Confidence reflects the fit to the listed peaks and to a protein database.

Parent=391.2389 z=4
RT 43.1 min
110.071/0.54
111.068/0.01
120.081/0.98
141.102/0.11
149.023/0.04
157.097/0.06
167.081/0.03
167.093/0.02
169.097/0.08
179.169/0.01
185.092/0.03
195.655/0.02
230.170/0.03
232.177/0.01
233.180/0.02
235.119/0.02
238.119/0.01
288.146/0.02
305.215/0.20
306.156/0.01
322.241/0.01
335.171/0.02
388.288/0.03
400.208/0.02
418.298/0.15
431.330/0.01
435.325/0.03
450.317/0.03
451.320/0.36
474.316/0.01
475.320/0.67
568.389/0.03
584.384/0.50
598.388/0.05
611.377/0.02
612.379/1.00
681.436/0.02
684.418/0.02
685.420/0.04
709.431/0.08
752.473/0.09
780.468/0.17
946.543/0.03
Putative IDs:
#1 (tmtpro)-IGHPAPSFK(tmtpro): 0.99
Modified residues: a TMTpro tag on the N-terminus and a TMTpro tag on K9; Explained intensity: 92%; Bond coverage: 8 of 8; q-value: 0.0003; Order not fixed by the main ion series: none
Explained peaks:
| m/z | ion |
|---|---|
| 451.320 | y1 |
| 598.388 | y2 |
| 685.420 | y3 |
| 418.298 | b1 |
| 475.320 | b2 |
| 612.379 | b3 |
| 709.431 | b4 |
| 780.468 | b5 |
| 946.543 | b7-H2O |
| 584.384 | a3 |
| 681.436 | a4 |
| 752.473 | a5 |
| 141.102 | internal-PA-CO |
| 157.097 | internal-PS-CO |
| 167.081 | internal-PS-H2O |
| 169.097 | internal-PA |
| 185.092 | internal-PS |
| 235.119 | internal-HP |
| 306.156 | internal-HPA |
| 110.071 | H immonium |
| 120.081 | F immonium |
| 305.215 | cleaved tag |

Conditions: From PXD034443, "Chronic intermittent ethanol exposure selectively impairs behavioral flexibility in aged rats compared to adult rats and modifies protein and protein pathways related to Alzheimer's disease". Sample source (organism): Rattus norvegicus. Conditions of this sample: material: hippocampus; time: aged (70 weeks old at start); tmt mix: ethanol gavage and water gavage rats; fraction: 15. The protease here was trypsin. What were the spectra measured on? Q Exactive HF.